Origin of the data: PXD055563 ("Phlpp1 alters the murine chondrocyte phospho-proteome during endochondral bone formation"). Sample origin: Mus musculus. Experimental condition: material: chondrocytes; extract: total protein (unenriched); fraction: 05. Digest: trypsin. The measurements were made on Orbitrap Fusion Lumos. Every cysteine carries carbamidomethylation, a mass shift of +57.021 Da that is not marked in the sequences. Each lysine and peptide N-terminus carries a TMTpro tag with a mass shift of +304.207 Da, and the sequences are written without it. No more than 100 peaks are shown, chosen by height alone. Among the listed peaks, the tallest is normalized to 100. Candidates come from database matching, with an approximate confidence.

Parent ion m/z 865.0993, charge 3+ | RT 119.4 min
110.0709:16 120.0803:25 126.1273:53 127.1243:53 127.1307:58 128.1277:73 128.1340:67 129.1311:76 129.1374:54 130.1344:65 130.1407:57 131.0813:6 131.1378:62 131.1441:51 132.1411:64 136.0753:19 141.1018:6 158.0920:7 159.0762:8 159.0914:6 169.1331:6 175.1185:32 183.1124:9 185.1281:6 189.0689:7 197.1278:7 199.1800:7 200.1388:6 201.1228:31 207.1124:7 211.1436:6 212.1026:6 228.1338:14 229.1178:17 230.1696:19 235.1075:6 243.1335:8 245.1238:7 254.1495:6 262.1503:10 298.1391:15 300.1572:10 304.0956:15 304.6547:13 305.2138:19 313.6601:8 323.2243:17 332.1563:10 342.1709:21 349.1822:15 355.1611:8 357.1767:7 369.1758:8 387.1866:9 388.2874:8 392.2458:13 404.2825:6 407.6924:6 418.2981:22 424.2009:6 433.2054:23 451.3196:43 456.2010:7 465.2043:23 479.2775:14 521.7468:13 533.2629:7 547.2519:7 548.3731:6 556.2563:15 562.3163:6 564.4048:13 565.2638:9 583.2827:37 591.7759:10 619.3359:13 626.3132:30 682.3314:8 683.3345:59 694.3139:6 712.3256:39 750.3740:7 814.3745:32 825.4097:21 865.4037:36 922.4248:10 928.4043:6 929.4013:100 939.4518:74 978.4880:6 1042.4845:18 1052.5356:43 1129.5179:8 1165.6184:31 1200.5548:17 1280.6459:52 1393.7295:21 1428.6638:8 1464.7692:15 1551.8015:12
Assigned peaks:
y1 +R 175.1185
y2 +S 262.1503
y3 +S 349.1822
y5 +SF 583.2827
y6 +E 712.3256
y7 +I 825.4097
y8 +N 939.4518
y9 +I 1052.5356
y10 +L 1165.6184
y11 +D 1280.6459
y12 +I 1393.7295
y13 +A 1464.7692
y14 +S 1551.8015
b1 +S 392.2458
b2 +S 479.2775
b3 +M[Oxidation] 626.3132
b4 +G 683.3345
b5 +M 814.3745
b6 +D 929.4013
b7 +I 1042.4845
b8 +S 1129.5179
b9 +A 1200.5548
b11 +ID 1428.6638
y1-NH3 158.0920
y2-NH3 245.1238
y3-NH3 332.1563
y6-H2O 694.3139
y8-NH3 922.4248
b3-CH4SO 562.3163
b4-CH4SO 619.3359
b5-CH4SO 750.3740
b6-CH4SO 865.4037
b7-CH4SO 978.4880
int. SA-CO 131.0813
int. SA 159.0762
int. IS-H2O 183.1124
int. AI 185.1281
int. GM 189.0689
int. IN-CO 200.1388
int. IS 201.1228
int. SF-CO 207.1124
int. IN 228.1338
int. DI 229.1178
int. SF 235.1075
int. IE 243.1335
int. AID 300.1572
int. GMD 304.0956
int. NIE 357.1767
int. DISA 387.1866
Imm-F 120.0803
tag ion 305.2138
reporter ion 126.1273
reporter ion 127.1243
reporter ion 127.1307
reporter ion 128.1277
reporter ion 128.1340
reporter ion 129.1311
reporter ion 129.1374
reporter ion 130.1344
reporter ion 130.1407
reporter ion 131.1378
reporter ion 131.1441
reporter ion 132.1411
First choice: SSM[Oxidation]GMDISAIDLINIESFSSR (prob. 0.99)
PTMs: oxidation on M3 | Theoretical neutral mass: 2592.2736 Da | Share of listed intensity explained: 80% | Backbone bonds with an ion: 19 of 20 | Species: Mus musculus | Observed mass: 2592.276 Da